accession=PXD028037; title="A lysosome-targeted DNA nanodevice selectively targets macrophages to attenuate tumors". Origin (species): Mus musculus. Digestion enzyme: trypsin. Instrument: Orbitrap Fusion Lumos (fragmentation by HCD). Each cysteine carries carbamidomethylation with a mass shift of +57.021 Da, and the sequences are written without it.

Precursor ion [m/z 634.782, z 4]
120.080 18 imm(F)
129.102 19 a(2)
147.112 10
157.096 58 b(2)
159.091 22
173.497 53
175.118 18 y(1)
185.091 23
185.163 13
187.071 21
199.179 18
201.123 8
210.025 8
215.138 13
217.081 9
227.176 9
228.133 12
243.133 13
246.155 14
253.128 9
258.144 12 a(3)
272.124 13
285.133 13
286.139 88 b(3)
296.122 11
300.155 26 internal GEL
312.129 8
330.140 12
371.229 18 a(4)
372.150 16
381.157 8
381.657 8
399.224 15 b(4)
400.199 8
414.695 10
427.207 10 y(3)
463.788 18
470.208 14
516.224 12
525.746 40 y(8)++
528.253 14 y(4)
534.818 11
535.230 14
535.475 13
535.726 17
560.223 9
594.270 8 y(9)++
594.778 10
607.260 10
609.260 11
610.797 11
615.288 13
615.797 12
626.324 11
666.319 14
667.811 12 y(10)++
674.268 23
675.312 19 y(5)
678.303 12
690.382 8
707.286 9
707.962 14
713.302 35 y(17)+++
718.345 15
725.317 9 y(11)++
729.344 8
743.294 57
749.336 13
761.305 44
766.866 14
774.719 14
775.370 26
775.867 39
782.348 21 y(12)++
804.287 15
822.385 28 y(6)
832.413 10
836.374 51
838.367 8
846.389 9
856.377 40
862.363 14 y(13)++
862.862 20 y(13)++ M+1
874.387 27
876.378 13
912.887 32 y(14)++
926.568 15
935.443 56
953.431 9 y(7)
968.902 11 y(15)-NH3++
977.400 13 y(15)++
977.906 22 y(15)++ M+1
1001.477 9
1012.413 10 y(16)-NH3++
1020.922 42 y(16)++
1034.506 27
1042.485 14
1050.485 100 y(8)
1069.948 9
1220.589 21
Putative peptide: VGELPSETCNDFHPMFFTHDR, almost certain, 99%
PTMs: only the fixed ones | Calculated mass: 2535.0947 Da | Matched intensity: 39% | Bond coverage: 18 of 20 | Species: Mus musculus | Observed mass: 2535.099 Da | Order not shown by the fragments: V1-G2, H19-D20